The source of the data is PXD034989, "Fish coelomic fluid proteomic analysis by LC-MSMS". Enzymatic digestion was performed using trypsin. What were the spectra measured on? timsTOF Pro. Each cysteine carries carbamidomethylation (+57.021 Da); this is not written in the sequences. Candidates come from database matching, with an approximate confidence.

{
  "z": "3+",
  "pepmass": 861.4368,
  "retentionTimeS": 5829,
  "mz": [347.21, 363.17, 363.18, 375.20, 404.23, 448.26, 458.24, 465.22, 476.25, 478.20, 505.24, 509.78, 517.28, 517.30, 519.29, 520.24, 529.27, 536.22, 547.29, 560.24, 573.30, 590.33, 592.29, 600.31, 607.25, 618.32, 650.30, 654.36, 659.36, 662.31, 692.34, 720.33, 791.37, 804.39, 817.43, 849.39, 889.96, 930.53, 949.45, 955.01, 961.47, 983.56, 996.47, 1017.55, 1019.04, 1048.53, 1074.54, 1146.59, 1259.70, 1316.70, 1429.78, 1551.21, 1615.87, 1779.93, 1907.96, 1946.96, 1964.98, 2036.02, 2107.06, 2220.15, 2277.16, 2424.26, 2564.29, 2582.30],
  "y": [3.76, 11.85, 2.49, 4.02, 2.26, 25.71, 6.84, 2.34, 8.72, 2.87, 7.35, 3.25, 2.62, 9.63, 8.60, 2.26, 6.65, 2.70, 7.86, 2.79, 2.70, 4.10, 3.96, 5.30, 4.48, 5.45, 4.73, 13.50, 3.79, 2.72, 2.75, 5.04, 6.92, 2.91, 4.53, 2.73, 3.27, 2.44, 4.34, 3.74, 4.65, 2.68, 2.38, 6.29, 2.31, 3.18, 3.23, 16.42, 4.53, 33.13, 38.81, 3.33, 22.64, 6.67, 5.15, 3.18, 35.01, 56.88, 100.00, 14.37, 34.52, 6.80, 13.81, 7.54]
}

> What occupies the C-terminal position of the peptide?
Arginine, R.

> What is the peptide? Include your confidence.
1. TGFGIAAGEYWLGLESLYHLTQR - confident, 99%

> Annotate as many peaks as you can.
2107.06 (y18), 2036.02 (y17), 1429.78 (y12), 1964.98 (y16), 2277.16 (y20), 1316.70 (y11), 448.26 (a5), 1615.87 (y13), 1146.59 (y9), 2220.15 (y19), 654.36 (y5), 363.17 (b4), 517.30 (y4), 476.25 (b5), 519.29 (a6), 547.29 (b6), 2582.30 (precursor), 458.24 (b5-H2O), 2424.26 (y21), 529.27 (b6-H2O), 1017.55 (y8), 618.32 (b7), 600.31 (b7-H2O), 1907.96 (y15), 817.43 (y6), 949.45 (b10-H2O), 590.33 (a7), 375.20 (GFGI internal), 889.96 (y14 2+), 1946.96 (y16-H2O), 804.39 (b9), 930.53 (y7), 404.23 (y3)

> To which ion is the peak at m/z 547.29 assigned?
m/z 547.29: b6, the first 6 residues (TGFGIA), charge 1+.

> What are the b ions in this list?
b4, b5, b6, b7 and b9.